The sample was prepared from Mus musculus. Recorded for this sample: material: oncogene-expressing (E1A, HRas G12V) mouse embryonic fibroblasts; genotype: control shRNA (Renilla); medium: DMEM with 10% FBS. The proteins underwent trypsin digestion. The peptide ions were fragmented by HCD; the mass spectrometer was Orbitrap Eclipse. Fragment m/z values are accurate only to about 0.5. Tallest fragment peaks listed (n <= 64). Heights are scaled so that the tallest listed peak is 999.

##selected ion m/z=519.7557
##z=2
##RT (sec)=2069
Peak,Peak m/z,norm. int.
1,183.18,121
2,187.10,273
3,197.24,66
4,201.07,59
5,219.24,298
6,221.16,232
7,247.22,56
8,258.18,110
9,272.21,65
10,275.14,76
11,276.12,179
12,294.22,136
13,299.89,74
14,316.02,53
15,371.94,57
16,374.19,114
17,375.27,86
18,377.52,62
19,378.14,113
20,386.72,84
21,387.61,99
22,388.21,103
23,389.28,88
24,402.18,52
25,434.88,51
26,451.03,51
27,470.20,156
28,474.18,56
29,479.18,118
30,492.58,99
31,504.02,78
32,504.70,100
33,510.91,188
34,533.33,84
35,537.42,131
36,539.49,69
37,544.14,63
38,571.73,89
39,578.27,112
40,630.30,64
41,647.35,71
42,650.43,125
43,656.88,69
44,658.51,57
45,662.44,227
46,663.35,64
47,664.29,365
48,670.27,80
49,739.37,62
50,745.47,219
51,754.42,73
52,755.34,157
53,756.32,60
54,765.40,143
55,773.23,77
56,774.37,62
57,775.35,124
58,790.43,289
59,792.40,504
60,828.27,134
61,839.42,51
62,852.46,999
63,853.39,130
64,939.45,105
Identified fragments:
  276.12 y2 +TR
  664.29 y5 +C[Carbamidomethyl]DL
  792.40 y6 +Q
  939.45 y7 +F
  470.20 y7++
  247.22 b2 +VF
  650.43 b5 +QC[Carbamidomethyl]D
  258.18 y2-H2O
  647.35 y5-NH3
  775.35 y6-NH3
  745.47 b6-H2O
  219.24 a2
  510.91 precursor-H2O++
Suggested sequence: VFQC[Carbamidomethyl]DLTR [confident]
Mods: carbamidomethylation on C4
Elemental formula: C44H71N13O14S
Calculated monoisotopic mass: 1037.4964 Da
Mass error: +0.4 ppm
Bond coverage: 5 of 7
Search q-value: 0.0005
Taxon: Mus musculus
Observed mass: 1037.497 Da
Stretches of unproven order: C4-D5, T7-R8